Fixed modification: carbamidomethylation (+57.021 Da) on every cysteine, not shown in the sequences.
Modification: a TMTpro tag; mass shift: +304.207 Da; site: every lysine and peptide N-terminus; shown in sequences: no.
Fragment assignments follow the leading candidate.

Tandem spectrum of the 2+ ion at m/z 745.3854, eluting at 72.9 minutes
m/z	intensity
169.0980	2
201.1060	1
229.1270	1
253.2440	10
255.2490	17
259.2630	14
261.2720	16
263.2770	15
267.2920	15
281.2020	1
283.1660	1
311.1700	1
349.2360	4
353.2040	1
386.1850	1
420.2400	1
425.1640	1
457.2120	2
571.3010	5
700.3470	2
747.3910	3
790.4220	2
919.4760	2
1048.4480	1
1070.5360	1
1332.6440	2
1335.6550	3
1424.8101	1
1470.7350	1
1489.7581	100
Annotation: prec = 1489.7581; y5 = 571.3010; y6 = 700.3470; b4 = 790.4220; b5 = 919.4760; y3-NH3 = 386.1850; y9 = 1070.5360; b1 = 420.2400
Proposed sequence: DLQEEPAPMR
ID confidence: probable, 90%
Mods: only the fixed ones
Precursor error: -0.3 ppm
Intensity explained: 50%
Bond coverage: 3 of 9
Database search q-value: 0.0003
From protein: Leucine-rich PPR motif-containing protein, mitochondrial (Lrpprc, G3GV47)
Protein positions: 67-76
Species: Cricetulus griseus
Residues whose order the peaks leave open: L2-E4, P6-R10

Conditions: The sample was taken from Cricetulus griseus. Conditions of this sample: run type: fraction series; strain: CHO-K1 GS; material: cells; extract: tryptic peptides, high pH reversed-phase fraction; fraction: fraction 1. The peptides come from proteins digested with trypsin. Spectra were acquired on timsTOF Pro.